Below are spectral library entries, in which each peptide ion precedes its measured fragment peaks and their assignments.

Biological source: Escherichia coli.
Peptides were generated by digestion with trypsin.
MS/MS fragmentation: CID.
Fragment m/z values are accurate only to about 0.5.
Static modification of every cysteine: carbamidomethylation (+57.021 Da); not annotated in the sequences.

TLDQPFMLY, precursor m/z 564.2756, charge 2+
546.01 100 / 547.10 83 / 555.41 67 <precursor-18^2> / 946.34 46 <b8> / 519.94 46 / 443.88 36 / 670.20 35 <y5> / 554.73 34 / 536.17 28 / 527.97 28 /
833.25 28 <b7> / 542.21 27 / 458.07 26 <b4> / 487.91 24 / 549.52 24 / 518.02 20 / 522.88 19 / 411.90 19 / 445.95 14 / 529.01 14 /
552.11 14 / 472.05 14 / 947.32 14 <b8+i> / 426.03 14 <y3> / 409.95 13 / 532.93 13 / 429.87 12 / 510.80 12 / 464.08 11 / 531.76 11 /
537.25 11 / 473.85 11 / 732.71 11 / 489.92 11 / 488.89 11 / 556.18 11 / 507.76 11 / 295.10 10 <y2> / 465.22 10 / 558.17 9 /
519.02 9 / 526.74 9 / 928.34 9 <b8-18> / 543.09 9 / 479.08 9 / 490.74 9 / 540.39 9 / 181.98 9 <y1> / 476.06 8 / 496.26 8 /
369.84 8 / 474.78 8 / 534.39 8 / 485.82 8 / 505.06 8 / 530.78 7 / 752.53 7 / 533.58 7 / 548.26 7 / 413.02 7 /
506.79 7 / 446.99 7 / 492.26 7 / 627.30 7
Probability correct: 98%

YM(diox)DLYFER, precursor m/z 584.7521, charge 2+
576.37 100 / 567.11 100 / 842.28 56 <y6> / 568.16 38 / 843.28 33 <y6+i> / 575.65 30 <precursor-18^2> / 614.18 29 <y4> / 451.14 27 <y3> / 327.07 27 <b2> / 464.67 26 /
531.88 23 / 550.16 19 / 555.14 17 <b4> / 372.19 16 / 552.58 15 / 442.00 15 <b3> / 525.00 14 / 615.18 14 <y4+i> / 549.20 13 / 570.39 12 /
968.29 12 / 533.11 12 / 490.19 11 / 577.28 11 / 573.23 10 / 718.16 9 <b5> / 299.07 9 <a2> / 724.25 8 / 564.17 8 / 557.21 8 /
727.27 8 <y5> / 392.96 8 / 527.10 8 <a4> / 432.92 8 / 556.13 7 <b4+i> / 684.31 7 / 175.01 7 <y1> / 528.18 7 / 452.04 7 <y3+i> / 541.23 7 /
493.08 7 / 447.00 7 / 565.08 7 / 758.27 7 / 545.15 7 / 472.17 7 / 514.14 7 / 574.13 6 / 728.24 6 / 328.07 6 /
1006.27 6 / 534.16 6 / 507.18 6 / 535.08 6 / 1005.28 6 <y7> / 719.18 6 / 509.02 6 / 485.30 6 / 454.17 6 / 411.10 5 /
488.40 5 / 219.04 5 / 510.96 5 / 743.24 5
Probability correct: 90%

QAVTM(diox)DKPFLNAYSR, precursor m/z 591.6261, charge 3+
585.91 100 <precursor-18^3> / 574.05 16 <b10-17^2> / 737.96 14 <y12^2> / 492.43 11 <y12^3> / 605.94 11 <y10^2> / 787.55 10 <y13^2> / 610.22 8 <y5> / 666.38 8 / 579.96 7 / 687.49 7 <y11^2> /
580.57 7 / 484.41 5 <y8^2> / 425.17 5 <y3> / 548.06 5 / 738.91 4 / 528.15 4 / 788.27 3 <b7-18> / 496.17 3 <y4> / 1033.33 3 / 583.22 3 /
525.29 3 / 582.60 3 / 575.23 3 / 789.22 3 / 569.89 3 / 611.22 2 <y5+i> / 549.00 2 / 486.62 2 / 564.15 2 / 688.30 2 /
546.06 2 / 723.25 2 / 439.80 2 / 729.38 2 / 1034.37 2 / 526.00 2 / 577.19 2 / 517.20 2 / 667.26 2 / 571.24 2 /
557.04 2 / 587.24 1 / 490.27 1 / 967.43 1 / 790.24 1 / 479.16 1 / 405.30 1 / 383.10 1 / 519.21 1 / 564.97 1 /
559.84 1 / 607.02 1 / 529.15 1 / 443.48 1 / 556.00 1 / 497.17 1 <y4+i> / 518.00 1 / 305.67 1 / 560.82 1 / 282.13 1 /
547.10 1 / 506.16 1 / 426.14 1 <y3+i> / 630.83 1
Probability correct: 90%